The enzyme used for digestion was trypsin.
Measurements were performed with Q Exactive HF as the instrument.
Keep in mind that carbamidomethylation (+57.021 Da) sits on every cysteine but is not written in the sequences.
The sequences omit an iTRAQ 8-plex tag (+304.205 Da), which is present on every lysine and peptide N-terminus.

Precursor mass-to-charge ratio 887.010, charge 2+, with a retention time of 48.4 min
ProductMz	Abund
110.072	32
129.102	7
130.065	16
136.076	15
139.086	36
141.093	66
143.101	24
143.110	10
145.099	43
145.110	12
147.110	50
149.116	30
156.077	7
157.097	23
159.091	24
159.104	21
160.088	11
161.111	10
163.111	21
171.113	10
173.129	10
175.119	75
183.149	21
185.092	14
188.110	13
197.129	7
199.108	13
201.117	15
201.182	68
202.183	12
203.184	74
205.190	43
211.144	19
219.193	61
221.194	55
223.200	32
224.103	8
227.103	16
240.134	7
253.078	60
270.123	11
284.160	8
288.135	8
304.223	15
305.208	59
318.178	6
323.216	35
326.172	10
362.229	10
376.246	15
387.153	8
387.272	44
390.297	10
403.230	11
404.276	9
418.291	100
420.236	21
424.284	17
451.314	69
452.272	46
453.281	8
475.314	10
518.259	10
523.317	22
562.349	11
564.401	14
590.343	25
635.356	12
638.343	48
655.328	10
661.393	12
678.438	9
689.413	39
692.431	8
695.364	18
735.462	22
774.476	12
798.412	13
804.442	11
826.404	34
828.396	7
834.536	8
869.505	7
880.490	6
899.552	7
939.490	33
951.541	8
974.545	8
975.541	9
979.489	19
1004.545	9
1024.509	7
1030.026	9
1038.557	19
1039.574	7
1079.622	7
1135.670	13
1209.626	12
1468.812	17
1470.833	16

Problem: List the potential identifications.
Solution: {"FADGMLVGNLK": 0.99}

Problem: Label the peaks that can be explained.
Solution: 451.314 = y1; 564.401 = y2; 678.438 = y3; 735.462 = y4; 834.536 = y5; 1135.670 = y8; 452.272 = b1; 523.317 = b2; 638.343 = b3; 695.364 = b4; 826.404 = b5; 939.490 = b6; 1038.557 = b7; 1209.626 = b9; 424.284 = a1; 798.412 = a5

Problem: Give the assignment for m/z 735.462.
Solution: Identity of m/z 735.462: y4 - the last 4 residues (GNLK), charge 1+.

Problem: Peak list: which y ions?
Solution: y1, y2, y3, y4, y5 and y8.

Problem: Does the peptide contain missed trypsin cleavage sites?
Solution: Zero.